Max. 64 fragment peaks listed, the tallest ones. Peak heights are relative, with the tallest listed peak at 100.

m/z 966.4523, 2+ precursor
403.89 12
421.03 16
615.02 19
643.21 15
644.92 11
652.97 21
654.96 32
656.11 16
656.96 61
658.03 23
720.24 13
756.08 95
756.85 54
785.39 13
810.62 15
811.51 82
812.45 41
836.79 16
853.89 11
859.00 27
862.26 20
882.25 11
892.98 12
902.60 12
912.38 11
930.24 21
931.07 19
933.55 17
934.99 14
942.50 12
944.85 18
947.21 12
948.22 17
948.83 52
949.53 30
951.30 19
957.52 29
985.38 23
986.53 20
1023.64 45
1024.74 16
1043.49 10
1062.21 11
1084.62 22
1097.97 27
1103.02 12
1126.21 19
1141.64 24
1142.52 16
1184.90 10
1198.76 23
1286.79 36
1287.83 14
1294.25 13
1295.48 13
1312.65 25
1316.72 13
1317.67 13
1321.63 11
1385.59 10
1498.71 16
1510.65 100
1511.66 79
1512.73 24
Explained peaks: 643.21 y6, 985.38 y9 +NDI, 1084.62 y10 +V, 1198.76 y11 +N, 1312.65 y12 +N, 656.96 y12++, 1498.71 y13 +W, 785.39 y14++ +A, 859.00 y15++ +F, 1043.49 b9-H2O, 1385.59 b12-H2O, 957.52 p-H2O++
Plausible peptides:
1. NTFAWNNVNDINSHGTK 99%
PTMs: none
Molecular formula: C83H122N26O28
Monoisotopic mass: 1930.8922 Da
Precursor mass error: -1.1 ppm
Explained intensity: 18%
Cleavages seen: 8 of 16
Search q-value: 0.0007
Organism: Chlamydomonas reinhardtii
Observed mass: 1930.890 Da
Residues the ladder does not order: N1-T2, N9-I11, N12-K17

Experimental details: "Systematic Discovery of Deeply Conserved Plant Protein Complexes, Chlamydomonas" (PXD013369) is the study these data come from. Sample source (organism): Chlamydomonas reinhardtii. Proteins were subjected to digestion with trypsin. Fragment masses are of low resolution, good to about 0.5 m/z.